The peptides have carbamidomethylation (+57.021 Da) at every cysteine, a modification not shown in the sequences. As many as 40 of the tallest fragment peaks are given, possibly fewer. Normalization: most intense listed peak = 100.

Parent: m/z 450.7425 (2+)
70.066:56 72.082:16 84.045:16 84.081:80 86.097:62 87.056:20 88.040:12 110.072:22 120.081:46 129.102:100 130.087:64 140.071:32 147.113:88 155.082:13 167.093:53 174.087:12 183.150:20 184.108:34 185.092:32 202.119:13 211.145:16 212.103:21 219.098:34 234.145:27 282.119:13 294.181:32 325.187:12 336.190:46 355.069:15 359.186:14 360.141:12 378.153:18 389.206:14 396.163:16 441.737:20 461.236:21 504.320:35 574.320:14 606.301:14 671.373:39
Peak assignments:
* 70.066 = Imm-P
* 84.045 = Imm-E-18
* 84.081 = Imm-K-17
* 86.097 = Imm-L/I
* 87.056 = Imm-N
* 129.102 = y1-18
* 130.087 = y1-17
* 147.113 = y1
* 202.119 = a2
* 212.103 = b2-18
* 325.187 = internal-PLN
* 336.190 = y6^2+
* 441.737 = p-18^2+
* 461.236 = y4
* 574.320 = y5
* 671.373 = y6
Rank 1: QTPLNAEK, probability 0.99
PTMs: none
Theoretical neutral mass: 899.4712 Da
Precursor error: -0.9 ppm
Protein: Methionine--tRNA ligase, cytoplasmic (MetRS, A1ZBE9)
Protein positions: 767-774
Measured neutral mass: 899.470 Da
Residues the ladder does not order: Q1-T2, N5-E7

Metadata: Organism: Drosophila melanogaster. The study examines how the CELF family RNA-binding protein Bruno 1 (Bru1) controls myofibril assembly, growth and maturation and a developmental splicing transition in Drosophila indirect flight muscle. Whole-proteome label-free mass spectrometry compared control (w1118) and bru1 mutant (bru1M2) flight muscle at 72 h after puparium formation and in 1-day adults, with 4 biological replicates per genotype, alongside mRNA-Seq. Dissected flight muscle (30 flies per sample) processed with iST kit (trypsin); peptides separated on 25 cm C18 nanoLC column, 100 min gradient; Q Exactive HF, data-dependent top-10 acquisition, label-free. The peptides come from proteins digested with trypsin. Note that the data were acquired on Q Exactive HF with HCD fragmentation.